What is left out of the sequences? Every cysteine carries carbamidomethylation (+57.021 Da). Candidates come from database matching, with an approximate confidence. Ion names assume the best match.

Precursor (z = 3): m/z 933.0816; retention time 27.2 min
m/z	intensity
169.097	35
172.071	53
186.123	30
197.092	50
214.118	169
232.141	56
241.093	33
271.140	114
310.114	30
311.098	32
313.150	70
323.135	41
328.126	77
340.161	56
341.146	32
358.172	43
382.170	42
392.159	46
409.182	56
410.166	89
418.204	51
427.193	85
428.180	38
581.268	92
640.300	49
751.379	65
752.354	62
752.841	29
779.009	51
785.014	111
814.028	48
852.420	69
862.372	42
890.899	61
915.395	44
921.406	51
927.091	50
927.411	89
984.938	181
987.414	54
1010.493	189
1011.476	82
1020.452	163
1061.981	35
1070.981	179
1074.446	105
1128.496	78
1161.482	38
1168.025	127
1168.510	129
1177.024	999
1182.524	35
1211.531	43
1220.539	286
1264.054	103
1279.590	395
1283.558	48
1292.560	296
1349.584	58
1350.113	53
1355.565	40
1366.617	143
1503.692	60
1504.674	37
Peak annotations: y2 (232.141) | y4 (418.204) | y5 (581.268) | y7 (751.379) | y8 (852.420) | y10 (1010.493) | y12 (1182.524) | y13 (1279.590) | y13++ (640.300) | y14 (1366.617) | y15 (1503.692) | y15++ (752.354) | y18++ (890.899) | y20++ (984.938) | y21++ (1020.452) | y22++ (1070.981) | y23++ (1128.496) | y24++ (1177.024) | y25++ (1220.539) | y26++ (1264.054) | y27++ (1292.560) | y28++ (1349.584) | b2 (214.118) | b3 (271.140) | b4 (358.172) | b27++ (1283.558) | y22-H2O++ (1061.981) | y24-H2O++ (1168.025) | y24-NH3++ (1168.510) | y25-H2O++ (1211.531) | b2-NH3 (197.092) | b4-H2O (340.161) | b4-NH3 (341.146) | b5-H2O (427.193) | b5-NH3 (428.180) | a2 (186.123) | precursor-NH3+++ (927.411) | int(NG) (172.071)
Plausible peptides:
#1 VNGSSPDTATSGGYHSPGDSATGIYGEGR [99%]
Explained intensity: 78%
Bond coverage: 20 of 28
Precursor neutral mass: 2796.223 Da
Residues whose order the peaks leave open: T10-S11, G12-Y14, G18-D19, S20-A21, G23-I24, G26-E27, G28-R29

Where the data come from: Sample details: run type: standard. Spectra were acquired by HCD fragmentation. The peptides are synthetic standards.